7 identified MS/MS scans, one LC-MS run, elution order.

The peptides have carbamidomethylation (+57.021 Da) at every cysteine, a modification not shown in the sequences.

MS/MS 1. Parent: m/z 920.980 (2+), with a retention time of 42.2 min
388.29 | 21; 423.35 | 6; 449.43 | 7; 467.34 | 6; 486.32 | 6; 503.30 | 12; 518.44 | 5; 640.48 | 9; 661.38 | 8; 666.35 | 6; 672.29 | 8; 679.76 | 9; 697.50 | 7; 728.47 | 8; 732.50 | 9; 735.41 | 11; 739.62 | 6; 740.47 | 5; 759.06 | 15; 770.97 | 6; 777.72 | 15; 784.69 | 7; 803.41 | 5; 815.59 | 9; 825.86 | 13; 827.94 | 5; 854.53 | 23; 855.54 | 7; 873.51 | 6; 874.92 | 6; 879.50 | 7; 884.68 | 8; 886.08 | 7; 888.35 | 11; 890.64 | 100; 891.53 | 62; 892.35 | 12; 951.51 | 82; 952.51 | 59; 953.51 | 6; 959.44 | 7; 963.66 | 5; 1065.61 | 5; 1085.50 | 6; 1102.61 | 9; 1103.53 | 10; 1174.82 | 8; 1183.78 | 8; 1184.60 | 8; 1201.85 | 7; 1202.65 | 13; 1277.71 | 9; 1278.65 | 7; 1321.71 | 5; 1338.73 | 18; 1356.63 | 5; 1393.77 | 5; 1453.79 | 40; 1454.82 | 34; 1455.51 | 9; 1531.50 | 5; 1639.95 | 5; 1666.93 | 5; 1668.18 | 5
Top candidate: WSVLPRPDLHHDVNR - 99%
Peak identities: 890.64 -> y7; 951.51 -> b8; 891.53 -> y7 isotope; 952.51 -> b8 isotope; 1453.79 -> b12; 1454.82 -> b12 isotope; 388.29 -> y3; 1338.73 -> b11; 503.30 -> y4; 1102.61 -> y9; 640.48 -> y5; 1184.60 -> b10-NH3; 1183.78 -> b10-H2O; 784.69 -> y13 2+; 1201.85 -> b10; 1085.50 -> y9-NH3; 873.51 -> y7-NH3; 739.62 -> b6; 827.94 -> y14 2+; 1666.93 -> b14; 1321.71 -> b11-NH3

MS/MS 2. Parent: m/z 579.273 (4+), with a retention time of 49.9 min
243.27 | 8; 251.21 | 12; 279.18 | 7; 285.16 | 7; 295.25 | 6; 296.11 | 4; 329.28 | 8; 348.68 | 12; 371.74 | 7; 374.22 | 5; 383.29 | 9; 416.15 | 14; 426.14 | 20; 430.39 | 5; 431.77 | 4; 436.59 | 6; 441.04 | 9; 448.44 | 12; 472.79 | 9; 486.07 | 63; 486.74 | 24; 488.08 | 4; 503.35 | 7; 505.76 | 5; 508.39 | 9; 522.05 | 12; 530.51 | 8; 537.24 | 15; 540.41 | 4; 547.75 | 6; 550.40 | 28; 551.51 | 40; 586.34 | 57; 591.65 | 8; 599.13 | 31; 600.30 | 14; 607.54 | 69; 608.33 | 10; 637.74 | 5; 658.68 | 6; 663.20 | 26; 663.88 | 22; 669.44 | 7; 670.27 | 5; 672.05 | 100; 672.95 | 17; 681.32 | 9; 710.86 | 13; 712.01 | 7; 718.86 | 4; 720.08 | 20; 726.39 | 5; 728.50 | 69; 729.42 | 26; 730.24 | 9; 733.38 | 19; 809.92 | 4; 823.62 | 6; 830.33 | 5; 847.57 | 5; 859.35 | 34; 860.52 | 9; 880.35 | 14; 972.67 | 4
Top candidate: KCYFPYLENGYNQNYGRK - 99%
Peak identities: 672.05 -> y11 2+; 728.50 -> y12 2+; 607.54 -> y10 2+; 486.07 -> y12 3+; 551.51 -> b8 2+; 859.35 -> b6; 599.13 -> b4; 550.40 -> y9 2+; 486.74 -> b7 2+; 600.30 -> b4 isotope; 348.68 -> b5 2+; 448.44 -> y11 3+; 522.05 -> y8 2+; 860.52 -> b6 isotope; 383.29 -> y6 2+; 285.16 -> y2-H2O; 430.39 -> b6 2+; 809.92 -> y13 2+

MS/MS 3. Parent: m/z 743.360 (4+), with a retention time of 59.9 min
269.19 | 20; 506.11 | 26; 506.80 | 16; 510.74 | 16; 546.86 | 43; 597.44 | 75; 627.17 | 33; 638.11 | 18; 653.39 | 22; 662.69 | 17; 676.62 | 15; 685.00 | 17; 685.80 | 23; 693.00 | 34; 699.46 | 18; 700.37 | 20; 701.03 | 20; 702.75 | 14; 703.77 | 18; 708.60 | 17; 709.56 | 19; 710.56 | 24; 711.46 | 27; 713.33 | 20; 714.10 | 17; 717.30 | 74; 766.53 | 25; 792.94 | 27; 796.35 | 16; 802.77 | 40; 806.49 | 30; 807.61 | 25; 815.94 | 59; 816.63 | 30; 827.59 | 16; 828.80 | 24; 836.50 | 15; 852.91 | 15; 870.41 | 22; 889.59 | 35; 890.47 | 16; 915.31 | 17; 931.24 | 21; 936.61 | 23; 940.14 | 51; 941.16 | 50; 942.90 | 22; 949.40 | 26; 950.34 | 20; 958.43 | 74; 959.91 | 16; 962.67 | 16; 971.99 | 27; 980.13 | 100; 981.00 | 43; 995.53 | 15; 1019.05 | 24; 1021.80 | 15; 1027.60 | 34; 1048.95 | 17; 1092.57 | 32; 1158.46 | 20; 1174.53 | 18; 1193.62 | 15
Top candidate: EVKVEKPTADAEAYVFTPNM(+15.99)ICAGGEK - 90%
Peak identities: 597.44 -> y11 2+; 815.94 -> b15 2+; 940.14 -> b17 2+; 546.86 -> y10 2+; 889.59 -> b16 2+; 627.17 -> b17 3+; 1092.57 -> y10; 766.53 -> b14 2+; 713.33 -> b6; 685.00 -> b13 2+; 796.35 -> y22 3+; 995.53 -> y9; 1193.62 -> y11 or y22 2+

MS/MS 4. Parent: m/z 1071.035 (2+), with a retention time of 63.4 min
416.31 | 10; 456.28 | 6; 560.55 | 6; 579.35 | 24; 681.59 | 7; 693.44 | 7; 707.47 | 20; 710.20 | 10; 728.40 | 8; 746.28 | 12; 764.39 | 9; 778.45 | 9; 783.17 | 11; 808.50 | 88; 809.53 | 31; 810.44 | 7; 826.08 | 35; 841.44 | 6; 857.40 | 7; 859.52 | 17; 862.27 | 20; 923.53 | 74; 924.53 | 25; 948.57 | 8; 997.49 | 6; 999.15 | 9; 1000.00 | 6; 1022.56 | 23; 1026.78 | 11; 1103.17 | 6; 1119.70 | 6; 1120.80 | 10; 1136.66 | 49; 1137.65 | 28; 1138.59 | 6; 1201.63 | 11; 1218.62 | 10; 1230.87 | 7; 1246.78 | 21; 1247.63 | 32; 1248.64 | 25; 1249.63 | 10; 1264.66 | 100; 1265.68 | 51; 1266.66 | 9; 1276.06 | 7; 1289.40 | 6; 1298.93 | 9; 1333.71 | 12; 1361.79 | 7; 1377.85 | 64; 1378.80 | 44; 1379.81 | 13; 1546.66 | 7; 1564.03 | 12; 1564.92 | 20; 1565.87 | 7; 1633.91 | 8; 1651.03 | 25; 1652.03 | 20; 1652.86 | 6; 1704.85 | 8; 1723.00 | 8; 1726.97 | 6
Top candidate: SGSSTASWIQNVDTKYQIR - 99%
Peak identities: 1264.66 -> y10; 808.50 -> y6; 923.53 -> y7; 1377.85 -> y11; 1265.68 -> y10 isotope; 1136.66 -> y9; 1378.80 -> y11 isotope; 826.08 -> y13 2+; 1247.63 -> y10-NH3; 809.53 -> y6 isotope; 1137.65 -> y9 isotope; 1651.03 -> y13; 924.53 -> y7 isotope; 1248.64 -> y10-NH3 isotope; 579.35 -> y4; 1022.56 -> y8; 1246.78 -> y10-H2O; 1652.03 -> y13 isotope; 707.47 -> y5; 859.52 -> b9-H2O; 1333.71 -> b13; 746.28 -> b8-H2O; 1564.03 -> y12; 1201.63 -> b12-NH3; 1218.62 -> b12; 416.31 -> y3; 764.39 -> b8; 999.15 -> y17 2+; 1633.91 -> y13-NH3; 1704.85 -> y14-NH3

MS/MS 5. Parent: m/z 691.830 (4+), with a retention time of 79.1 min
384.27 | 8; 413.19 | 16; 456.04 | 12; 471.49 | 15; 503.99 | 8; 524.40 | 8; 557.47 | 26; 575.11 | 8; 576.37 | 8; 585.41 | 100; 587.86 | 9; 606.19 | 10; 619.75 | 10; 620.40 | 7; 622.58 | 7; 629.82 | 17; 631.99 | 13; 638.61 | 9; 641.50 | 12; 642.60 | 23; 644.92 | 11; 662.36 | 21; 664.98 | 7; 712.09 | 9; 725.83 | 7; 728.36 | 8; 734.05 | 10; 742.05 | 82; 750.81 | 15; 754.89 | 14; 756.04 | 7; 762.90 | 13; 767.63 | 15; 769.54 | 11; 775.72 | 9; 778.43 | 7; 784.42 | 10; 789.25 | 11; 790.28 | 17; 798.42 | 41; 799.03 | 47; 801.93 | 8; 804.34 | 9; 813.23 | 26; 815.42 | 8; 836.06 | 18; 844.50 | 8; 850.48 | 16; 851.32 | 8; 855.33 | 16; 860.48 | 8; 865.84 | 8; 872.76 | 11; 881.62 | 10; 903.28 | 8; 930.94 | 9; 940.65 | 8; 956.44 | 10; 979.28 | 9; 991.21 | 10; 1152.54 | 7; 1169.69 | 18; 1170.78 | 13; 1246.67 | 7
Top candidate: GRTLEIPGNSDPNMIPDGDFNSYVR - 90%
Peak identities: 585.41 -> y10 2+; 742.05 -> b14 2+; 798.42 -> b15 2+; 557.47 -> b5; 813.23 -> y14 2+; 1169.69 -> y10; 413.19 -> b8 2+; 767.63 -> b7; 1170.78 -> y10 isotope; 619.75 -> b12 2+; 638.61 -> y5; 524.40 -> y4; 940.65 -> y8-NH3; 1152.54 -> y10-NH3; 620.40 -> y5-H2O

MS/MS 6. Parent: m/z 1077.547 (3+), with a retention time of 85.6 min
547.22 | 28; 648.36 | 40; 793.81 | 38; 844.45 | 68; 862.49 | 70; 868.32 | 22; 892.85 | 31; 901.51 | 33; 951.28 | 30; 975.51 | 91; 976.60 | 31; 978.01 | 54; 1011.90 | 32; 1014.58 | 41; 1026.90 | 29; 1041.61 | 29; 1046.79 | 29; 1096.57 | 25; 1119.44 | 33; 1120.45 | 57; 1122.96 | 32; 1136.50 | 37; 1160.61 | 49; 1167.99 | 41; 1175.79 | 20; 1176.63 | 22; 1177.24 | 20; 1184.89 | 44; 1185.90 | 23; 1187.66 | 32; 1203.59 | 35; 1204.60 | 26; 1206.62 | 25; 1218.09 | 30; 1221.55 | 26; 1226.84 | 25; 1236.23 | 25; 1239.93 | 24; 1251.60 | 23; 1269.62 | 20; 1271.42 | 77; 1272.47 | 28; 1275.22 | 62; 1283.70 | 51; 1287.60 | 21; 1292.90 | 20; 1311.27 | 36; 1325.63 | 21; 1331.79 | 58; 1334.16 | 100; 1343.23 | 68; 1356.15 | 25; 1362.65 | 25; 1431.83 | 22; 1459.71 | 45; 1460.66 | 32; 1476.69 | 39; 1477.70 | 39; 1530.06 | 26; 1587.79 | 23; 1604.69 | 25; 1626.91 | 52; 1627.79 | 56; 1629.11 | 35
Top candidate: QGDVECQRTECIKPVVQEVLTITPFQR - 90%
Peak identities: 975.51 -> y8; 862.49 -> y7; 1331.79 -> y11; 1627.79 -> y14 isotope; 1626.91 -> y14; 1014.58 -> y17 2+ or b17 2+; 648.36 -> y5; 1476.69 -> b12; 1477.70 -> b12 isotope; 1203.59 -> y10 or b10; 976.60 -> y8 isotope; 547.22 -> y4; 1226.84 -> b21-H2O 2+; 1604.69 -> b13

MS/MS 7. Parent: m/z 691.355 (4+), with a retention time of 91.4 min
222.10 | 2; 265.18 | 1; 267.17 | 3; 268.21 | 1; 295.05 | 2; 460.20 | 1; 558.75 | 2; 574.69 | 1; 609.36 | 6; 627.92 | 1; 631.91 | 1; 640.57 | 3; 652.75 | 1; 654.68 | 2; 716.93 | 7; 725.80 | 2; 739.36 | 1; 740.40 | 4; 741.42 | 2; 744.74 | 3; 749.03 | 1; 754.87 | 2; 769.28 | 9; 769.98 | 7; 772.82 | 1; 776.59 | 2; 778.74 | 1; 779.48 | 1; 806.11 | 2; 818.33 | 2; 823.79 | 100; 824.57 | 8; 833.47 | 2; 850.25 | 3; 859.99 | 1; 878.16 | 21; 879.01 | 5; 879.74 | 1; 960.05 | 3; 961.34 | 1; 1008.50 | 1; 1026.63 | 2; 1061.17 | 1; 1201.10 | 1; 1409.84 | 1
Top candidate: MYYSAVEPTKDIFTGLIGPMKICK - 90%
Peak identities: 823.79 -> b14 2+ or y22 3+; 878.16 -> y23 3+; 769.28 -> y21 3+; 609.36 -> y11 2+; 740.40 -> y20 3+; 640.57 -> y17 3+; 960.05 -> y17 2+; 267.17 -> a2; 833.47 -> y7

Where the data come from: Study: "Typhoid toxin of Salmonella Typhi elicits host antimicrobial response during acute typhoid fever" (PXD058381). The sample comes from Homo sapiens. Conditions of this sample: material: blood plasma, immunodepleted of 14 abundant proteins. Protease: trypsin. Peptides were fragmented with CID and the spectra were recorded on LTQ Orbitrap Elite. Fragment m/z values are accurate only to about 0.5.